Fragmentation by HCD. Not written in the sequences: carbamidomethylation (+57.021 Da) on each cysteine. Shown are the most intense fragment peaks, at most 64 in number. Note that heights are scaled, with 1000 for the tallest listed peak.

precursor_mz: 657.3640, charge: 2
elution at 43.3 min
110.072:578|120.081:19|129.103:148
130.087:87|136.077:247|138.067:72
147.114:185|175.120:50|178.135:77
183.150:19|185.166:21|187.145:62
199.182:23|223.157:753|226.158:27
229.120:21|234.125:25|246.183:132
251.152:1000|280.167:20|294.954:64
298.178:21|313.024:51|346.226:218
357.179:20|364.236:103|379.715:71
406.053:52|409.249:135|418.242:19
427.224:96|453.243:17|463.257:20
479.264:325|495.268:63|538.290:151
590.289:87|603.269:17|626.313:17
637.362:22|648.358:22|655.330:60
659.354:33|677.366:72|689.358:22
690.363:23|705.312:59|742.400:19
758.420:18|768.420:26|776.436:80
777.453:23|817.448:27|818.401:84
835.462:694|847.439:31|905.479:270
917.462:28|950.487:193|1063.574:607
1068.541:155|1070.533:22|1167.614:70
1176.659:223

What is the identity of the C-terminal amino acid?
Lysine, i.e. K.

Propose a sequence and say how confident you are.
1. HLLDPTVEYVK (99%)

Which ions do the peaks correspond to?
147.114 (y1) | 246.183 (y2) | 409.249 (y3) | 538.290 (y4) | 637.362 (y5) | 835.462 (y7) | 950.487 (y8) | 1063.574 (y9) | 1176.659 (y10) | 251.152 (b2) | 364.236 (b3) | 479.264 (b4) | 677.366 (b6) | 776.436 (b7) | 905.479 (b8) | 453.243 (b8++) | 1068.541 (b9) | 1167.614 (b10) | 129.103 (y1-H2O) | 130.087 (y1-NH3) | 817.448 (y7-H2O) | 346.226 (b3-H2O) | 659.354 (b6-H2O) | 758.420 (b7-H2O) | 379.715 (b7-H2O++) | 223.157 (a2) | 648.358 (precursor-H2O++) | 229.120 (internal LD) | 280.167 (internal PTV-H2O) | 298.178 (internal PTV) | 427.224 (internal LDPT) | 590.289 (internal PTVEY) | 689.358 (internal PTVEYV) | 110.072 (imm H) | 136.077 (imm Y)

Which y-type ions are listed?
y1, y2, y3, y4, y5, y7, y8, y9 and y10.

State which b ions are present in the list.
b2, b3, b4, b6, b7, b8, b9 and b10.

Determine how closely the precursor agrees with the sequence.
The error is +8.2 ppm relative to the theoretical m/z of 657.3586.